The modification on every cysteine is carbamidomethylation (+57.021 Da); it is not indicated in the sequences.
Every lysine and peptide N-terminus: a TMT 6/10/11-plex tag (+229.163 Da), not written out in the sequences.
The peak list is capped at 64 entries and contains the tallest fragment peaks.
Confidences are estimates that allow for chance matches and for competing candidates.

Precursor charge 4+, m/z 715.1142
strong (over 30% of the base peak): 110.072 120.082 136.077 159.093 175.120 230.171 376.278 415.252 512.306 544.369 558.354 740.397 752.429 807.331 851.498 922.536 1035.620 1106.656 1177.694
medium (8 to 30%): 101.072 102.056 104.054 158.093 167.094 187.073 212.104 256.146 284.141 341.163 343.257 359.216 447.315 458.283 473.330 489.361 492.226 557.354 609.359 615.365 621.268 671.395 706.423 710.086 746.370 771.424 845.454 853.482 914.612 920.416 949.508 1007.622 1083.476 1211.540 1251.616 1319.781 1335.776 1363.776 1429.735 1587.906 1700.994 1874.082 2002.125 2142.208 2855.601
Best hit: GNTIHVAIAAWPWGAYLGEEGMER
Est. probability: 0.99
Modified residues: only the fixed ones | Elemental formula: C127[13C]4H194N33[15N]O36S | Explained intensity: 60% | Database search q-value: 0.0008 | From protein: Branched-chain-amino-acid aminotransferase (ilvE, Q0KE61) | Position in protein: 115-138 | Organism: Cupriavidus necator | Observed mass: 2856.428 Da | Order not fixed by the main ion series: G1-I4, P12-W13, G14-A15, G18-E19, G21-E23
Marked peaks: 102.056: E immonium | 104.054: M immonium | 110.072: H immonium | 136.077: Y immonium | 158.093: y_1-NH3 | 159.093: W immonium | 175.120: y_1 | 187.073: internal GE | 230.171: tag ion | 256.146: internal WP-CO | 284.141: internal WP | 341.163: internal PWG | 492.226: y_4 | 615.365: b_4 | 621.268: y_5 | 752.429: b_5 | 807.331: y_7 | 851.498: b_6 | 920.416: y_8 | 922.536: b_7 | 1007.622: a_8 | 1035.620: b_8 | 1083.476: y_9 | 1106.656: b_9 | 1177.694: b_10 | 1211.540: y_11 | 1335.776: a_11 | 1363.776: b_11

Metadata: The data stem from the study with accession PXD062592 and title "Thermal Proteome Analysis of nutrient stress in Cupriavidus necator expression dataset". Species: Cupriavidus necator H16. Conditions of this sample: strain: H16; material: cells. Digestion of the proteins employed trypsin. The mass spectrometer was Q Exactive. Charge deconvolution was applied to those fragments whose charge was readable.